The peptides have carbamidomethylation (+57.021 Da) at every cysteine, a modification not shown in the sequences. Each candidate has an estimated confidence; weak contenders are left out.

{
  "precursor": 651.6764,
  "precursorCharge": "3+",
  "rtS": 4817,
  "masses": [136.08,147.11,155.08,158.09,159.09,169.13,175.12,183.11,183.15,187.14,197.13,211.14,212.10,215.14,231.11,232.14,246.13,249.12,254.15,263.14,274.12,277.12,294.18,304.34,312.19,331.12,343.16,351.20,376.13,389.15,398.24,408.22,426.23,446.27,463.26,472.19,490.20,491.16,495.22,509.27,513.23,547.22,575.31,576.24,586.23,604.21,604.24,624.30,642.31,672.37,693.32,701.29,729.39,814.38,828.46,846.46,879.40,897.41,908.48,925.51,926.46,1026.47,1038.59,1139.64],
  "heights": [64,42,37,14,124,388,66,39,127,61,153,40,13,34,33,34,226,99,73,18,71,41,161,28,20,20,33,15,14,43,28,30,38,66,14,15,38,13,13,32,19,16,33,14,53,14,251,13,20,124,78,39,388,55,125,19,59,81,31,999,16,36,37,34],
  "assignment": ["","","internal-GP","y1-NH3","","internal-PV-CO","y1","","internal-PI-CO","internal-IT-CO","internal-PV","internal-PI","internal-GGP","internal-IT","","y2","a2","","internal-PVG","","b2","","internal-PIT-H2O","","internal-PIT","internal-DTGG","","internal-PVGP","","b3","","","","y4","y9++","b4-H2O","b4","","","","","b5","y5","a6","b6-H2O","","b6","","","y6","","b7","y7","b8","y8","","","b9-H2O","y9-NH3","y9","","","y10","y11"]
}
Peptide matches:
1. CIDTGGPITIPVGPETLGR 99%
Modifications: only the fixed ones
Chemical formula: C84H141N23O28S
Calculated monoisotopic mass: 1952.0037 Da
Precursor mass error: +1.9 ppm
Backbone bonds with an ion: 16 of 18
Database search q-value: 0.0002
Residues whose order the peaks leave open: C1-I2, T16-L17

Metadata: Proteolytic enzyme: trypsin. MS instrument: Q Exactive.